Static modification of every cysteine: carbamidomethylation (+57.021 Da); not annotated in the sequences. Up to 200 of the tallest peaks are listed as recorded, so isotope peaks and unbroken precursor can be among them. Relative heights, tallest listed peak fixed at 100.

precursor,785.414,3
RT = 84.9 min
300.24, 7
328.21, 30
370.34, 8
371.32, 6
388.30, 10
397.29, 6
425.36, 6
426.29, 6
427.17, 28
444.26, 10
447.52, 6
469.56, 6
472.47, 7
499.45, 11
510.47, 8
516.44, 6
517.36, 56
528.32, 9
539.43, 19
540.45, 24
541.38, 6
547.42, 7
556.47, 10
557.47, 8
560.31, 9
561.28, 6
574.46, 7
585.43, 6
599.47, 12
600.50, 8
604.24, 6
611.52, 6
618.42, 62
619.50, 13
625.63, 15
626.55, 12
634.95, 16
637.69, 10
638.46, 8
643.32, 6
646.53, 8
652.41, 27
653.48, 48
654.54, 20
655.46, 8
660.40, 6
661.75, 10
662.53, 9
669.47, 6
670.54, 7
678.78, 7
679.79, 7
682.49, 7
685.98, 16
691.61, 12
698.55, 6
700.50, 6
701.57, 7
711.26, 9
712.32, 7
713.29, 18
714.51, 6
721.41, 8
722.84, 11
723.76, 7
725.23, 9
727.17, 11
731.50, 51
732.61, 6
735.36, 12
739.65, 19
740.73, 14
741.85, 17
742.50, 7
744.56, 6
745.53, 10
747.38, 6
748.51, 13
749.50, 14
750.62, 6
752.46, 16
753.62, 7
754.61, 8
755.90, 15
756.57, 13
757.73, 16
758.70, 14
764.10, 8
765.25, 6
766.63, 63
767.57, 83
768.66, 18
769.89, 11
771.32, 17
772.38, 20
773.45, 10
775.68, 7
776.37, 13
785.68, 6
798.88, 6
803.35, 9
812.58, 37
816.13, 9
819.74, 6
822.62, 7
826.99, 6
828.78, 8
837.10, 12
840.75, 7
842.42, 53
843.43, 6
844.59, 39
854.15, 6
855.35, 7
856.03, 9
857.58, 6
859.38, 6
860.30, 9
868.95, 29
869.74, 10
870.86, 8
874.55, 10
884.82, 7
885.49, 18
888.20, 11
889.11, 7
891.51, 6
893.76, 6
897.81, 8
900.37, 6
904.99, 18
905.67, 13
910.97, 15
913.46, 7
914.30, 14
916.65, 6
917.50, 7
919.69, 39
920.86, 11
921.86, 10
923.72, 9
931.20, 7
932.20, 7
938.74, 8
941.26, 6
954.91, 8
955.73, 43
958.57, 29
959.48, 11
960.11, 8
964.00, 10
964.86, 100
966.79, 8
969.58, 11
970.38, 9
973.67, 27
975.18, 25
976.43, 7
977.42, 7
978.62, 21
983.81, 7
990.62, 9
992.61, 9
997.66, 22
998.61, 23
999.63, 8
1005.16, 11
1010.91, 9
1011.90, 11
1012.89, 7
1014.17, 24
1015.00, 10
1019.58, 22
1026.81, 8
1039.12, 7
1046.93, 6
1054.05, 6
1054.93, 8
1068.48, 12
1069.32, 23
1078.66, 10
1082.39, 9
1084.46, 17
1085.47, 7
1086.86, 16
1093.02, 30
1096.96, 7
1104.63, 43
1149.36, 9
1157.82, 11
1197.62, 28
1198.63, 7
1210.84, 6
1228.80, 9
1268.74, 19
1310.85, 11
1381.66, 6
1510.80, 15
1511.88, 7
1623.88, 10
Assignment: [Delta:H(2)C(2)]-DGEVTDEILQAALEIITEQLK
Reliability: 90%
Calculated monoisotopic mass: 2353.2264 Da | Cleavages seen: 18 of 20 | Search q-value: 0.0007 | Protein: Uncharacterized HTH-type transcriptional regulator YqaE (yqaE, P45902) | Protein's organism: Bacillus subtilis | Precursor neutral mass: 2353.220 Da | Order not fixed by the main ion series: D1-G2, Q19-L20
Marked peaks: 388.30: y3; 517.36: y4; 618.42: y5; 731.50: y6; 844.59: y7; 973.67: y8; 1157.82: y10; 1228.80: y11; 914.30: y16 2+; 964.86: y17 2+; 1014.17: y18 2+; 1078.66: y19 2+; 328.21: b3; 427.17: b4; 528.32: b5; 643.32: b6; 772.38: b7; 885.49: b8; 998.61: b9; 1197.62: b11; 599.47: b11 2+; 1268.74: b12; 634.95: b12 2+; 1381.66: b13; 691.61: b13 2+; 1510.80: b14; 755.90: b14 2+; 1623.88: b15; 812.58: b15 2+; 868.95: b16 2+; 919.69: b17 2+; 1104.63: b20 2+; 370.34: y3-H2O; 300.24: a3; 619.50: y5 isotope; 732.61: y6 isotope; 773.45: b7 isotope; 999.63: b9 isotope; 1198.63: b11 isotope; 1511.88: b14 isotope

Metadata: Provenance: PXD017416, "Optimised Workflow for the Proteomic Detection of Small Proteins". Sample source (organism): Bacillus subtilis subsp. subtilis str. 168. The sample: strain: 168 trp+; material: cells (intracellular proteins); extract: Lys-C digest; method: LTQ Orbitrap Elite, CID. Fragmentation used: CID. Fragment tolerance: 0.5 m/z.